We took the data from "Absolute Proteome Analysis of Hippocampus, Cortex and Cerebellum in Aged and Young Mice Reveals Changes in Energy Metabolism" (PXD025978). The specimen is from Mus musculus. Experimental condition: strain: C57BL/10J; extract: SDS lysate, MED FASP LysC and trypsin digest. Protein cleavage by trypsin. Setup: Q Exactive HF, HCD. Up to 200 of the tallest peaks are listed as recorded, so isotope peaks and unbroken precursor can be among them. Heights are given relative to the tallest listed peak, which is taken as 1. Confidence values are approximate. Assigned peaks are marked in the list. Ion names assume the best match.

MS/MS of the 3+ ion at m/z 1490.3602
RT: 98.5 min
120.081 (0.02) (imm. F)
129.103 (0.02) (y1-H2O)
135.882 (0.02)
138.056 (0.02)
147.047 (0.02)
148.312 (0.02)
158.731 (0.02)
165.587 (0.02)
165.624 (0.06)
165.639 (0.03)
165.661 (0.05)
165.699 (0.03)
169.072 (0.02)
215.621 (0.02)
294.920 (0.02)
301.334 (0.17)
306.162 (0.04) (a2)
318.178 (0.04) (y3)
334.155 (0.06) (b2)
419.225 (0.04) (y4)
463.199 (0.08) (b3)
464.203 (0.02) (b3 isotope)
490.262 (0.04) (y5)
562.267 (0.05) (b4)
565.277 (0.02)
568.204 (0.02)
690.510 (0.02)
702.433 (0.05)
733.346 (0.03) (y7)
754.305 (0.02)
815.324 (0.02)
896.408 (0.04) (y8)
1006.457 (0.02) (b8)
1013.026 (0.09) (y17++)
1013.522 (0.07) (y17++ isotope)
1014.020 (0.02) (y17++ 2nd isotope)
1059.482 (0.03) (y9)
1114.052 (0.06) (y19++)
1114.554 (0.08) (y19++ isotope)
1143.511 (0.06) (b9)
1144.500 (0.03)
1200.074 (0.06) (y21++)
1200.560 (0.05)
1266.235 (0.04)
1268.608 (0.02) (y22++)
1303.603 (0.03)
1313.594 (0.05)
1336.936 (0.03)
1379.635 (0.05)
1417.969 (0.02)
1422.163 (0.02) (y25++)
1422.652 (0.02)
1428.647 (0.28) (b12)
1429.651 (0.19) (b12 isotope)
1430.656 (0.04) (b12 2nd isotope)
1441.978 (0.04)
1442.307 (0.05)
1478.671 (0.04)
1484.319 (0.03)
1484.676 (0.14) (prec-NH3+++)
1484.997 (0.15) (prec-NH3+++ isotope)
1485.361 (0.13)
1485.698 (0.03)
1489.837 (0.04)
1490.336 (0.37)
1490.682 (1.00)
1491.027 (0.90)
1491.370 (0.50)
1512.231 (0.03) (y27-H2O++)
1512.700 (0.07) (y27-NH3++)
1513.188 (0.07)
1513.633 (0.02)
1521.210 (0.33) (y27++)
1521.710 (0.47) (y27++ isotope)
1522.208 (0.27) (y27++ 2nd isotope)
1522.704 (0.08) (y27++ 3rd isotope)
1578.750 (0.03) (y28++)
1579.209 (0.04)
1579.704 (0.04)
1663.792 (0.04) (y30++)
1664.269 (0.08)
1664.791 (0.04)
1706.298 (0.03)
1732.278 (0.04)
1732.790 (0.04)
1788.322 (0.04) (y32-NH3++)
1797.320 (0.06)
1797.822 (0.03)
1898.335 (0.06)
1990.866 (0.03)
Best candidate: FWEVISDEHGIDPTGSYHGDSDLQLERINVYYNEATGNK (strong, 90%)
Mods: none
Elemental formula: C197H286N52O68
Explained intensity: 40%
Bonds covered: 18 of 38
Source protein: Tubulin beta-2B chain (Tubb2b, Q9CWF2)
Position in protein: 20-58
Residues whose order the peaks leave open: F1-W2, I5-E8, G10-I11, P13-T14, G15-Y17, G19-D20, S21-D22, L23-V30, N33-E34, G37-K39